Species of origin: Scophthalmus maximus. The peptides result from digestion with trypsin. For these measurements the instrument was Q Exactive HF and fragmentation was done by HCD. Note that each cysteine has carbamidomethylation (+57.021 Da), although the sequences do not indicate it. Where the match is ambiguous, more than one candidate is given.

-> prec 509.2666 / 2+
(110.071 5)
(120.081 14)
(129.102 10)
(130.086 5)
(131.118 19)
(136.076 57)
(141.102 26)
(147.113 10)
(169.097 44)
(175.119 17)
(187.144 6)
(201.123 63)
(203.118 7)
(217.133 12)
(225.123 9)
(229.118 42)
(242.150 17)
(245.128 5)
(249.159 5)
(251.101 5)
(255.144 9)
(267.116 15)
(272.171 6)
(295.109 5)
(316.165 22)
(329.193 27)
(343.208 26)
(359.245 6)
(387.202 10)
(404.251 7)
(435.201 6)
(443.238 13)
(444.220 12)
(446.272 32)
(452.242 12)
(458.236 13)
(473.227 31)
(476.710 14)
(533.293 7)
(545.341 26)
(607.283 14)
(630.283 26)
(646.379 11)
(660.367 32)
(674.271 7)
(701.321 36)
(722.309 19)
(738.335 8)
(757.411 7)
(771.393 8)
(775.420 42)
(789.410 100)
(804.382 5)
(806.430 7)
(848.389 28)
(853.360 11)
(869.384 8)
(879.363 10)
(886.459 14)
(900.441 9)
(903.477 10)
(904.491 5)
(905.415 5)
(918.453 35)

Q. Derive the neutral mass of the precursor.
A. With 1.00728 as the proton mass, (m/z − 1.00728) × 2 = 1016.519 Da.

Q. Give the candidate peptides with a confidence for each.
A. VEEDVSALR
Certainty: almost certain

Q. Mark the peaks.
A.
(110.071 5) [unknown]
(120.081 14) [unknown]
(129.102 10) [unknown]
(130.086 5) [unknown]
(131.118 19) [unknown]
(136.076 57) [unknown]
(141.102 26) [unknown]
(147.113 10) [unknown]
(169.097 44) [unknown]
(175.119 17) [y1]
(187.144 6) [unknown]
(201.123 63) [a2]
(203.118 7) [unknown]
(217.133 12) [unknown]
(225.123 9) [unknown]
(229.118 42) [b2]
(242.150 17) [unknown]
(245.128 5) [unknown]
(249.159 5) [unknown]
(251.101 5) [unknown]
(255.144 9) [unknown]
(267.116 15) [unknown]
(272.171 6) [unknown]
(295.109 5) [unknown]
(316.165 22) [unknown]
(329.193 27) [unknown]
(343.208 26) [unknown]
(359.245 6) [unknown]
(387.202 10) [unknown]
(404.251 7) [unknown]
(435.201 6) [unknown]
(443.238 13) [unknown]
(444.220 12) [unknown]
(446.272 32) [y4]
(452.242 12) [unknown]
(458.236 13) [unknown]
(473.227 31) [unknown]
(476.710 14) [unknown]
(533.293 7) [unknown]
(545.341 26) [y5]
(607.283 14) [unknown]
(630.283 26) [unknown]
(646.379 11) [unknown]
(660.367 32) [y6]
(674.271 7) [unknown]
(701.321 36) [unknown]
(722.309 19) [unknown]
(738.335 8) [unknown]
(757.411 7) [unknown]
(771.393 8) [y7-H2O]
(775.420 42) [unknown]
(789.410 100) [y7]
(804.382 5) [unknown]
(806.430 7) [unknown]
(848.389 28) [unknown]
(853.360 11) [unknown]
(869.384 8) [unknown]
(879.363 10) [unknown]
(886.459 14) [unknown]
(900.441 9) [y8-H2O]
(903.477 10) [unknown]
(904.491 5) [unknown]
(905.415 5) [unknown]
(918.453 35) [y8]
Probable co-eluting peptide: LQELEGTVK, charge 2, m/z 508.78; its peaks: y1 147.113, b2 242.150, y4 404.251, y5 533.293, y6 646.379, y7 775.420, y8 903.477